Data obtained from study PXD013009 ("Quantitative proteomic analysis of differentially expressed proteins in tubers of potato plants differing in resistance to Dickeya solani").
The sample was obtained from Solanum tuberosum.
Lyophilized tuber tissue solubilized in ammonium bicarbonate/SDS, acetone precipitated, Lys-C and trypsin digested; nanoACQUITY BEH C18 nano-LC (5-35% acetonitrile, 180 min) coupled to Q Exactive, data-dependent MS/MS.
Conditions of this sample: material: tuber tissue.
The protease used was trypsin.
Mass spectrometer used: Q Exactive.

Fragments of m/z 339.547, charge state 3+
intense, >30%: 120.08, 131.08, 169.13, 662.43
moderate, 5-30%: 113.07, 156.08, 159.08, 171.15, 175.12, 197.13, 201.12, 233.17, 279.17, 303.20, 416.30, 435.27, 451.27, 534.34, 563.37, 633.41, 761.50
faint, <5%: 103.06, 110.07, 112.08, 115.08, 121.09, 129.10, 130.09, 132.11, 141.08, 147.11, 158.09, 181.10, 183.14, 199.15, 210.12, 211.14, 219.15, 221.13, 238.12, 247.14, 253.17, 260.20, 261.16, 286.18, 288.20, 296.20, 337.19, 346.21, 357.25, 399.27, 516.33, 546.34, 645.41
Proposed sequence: GTPVVFIRK
Estimated confidence: 99%
Other contenders: none found
Mods: none
Molecular formula: C48H81N13O11
Theoretical neutral mass: 1015.6179 Da
Explained intensity: 70%
Observed mass: 1015.619 Da
Stretches of unproven order: G1-T2, I7-R8
Peak identities:
120.08: immonium F
129.10: y1-H2O
130.09: y1-NH3
131.08: a2
147.11: y1
159.08: b2
169.13: int. PV-CO
197.13: int. PV
219.15: int. VF-CO
233.17: int. FI-CO
238.12: b3-H2O
247.14: int. VF
261.16: int. FI
286.18: y2-NH3
296.20: int. PVV
337.19: b4-H2O
346.21: int. VVF
399.27: y3-NH3
416.30: y3
516.33: int. VFIR
546.34: y4-NH3
563.37: y4
645.41: y5-NH3
662.43: y5
761.50: y6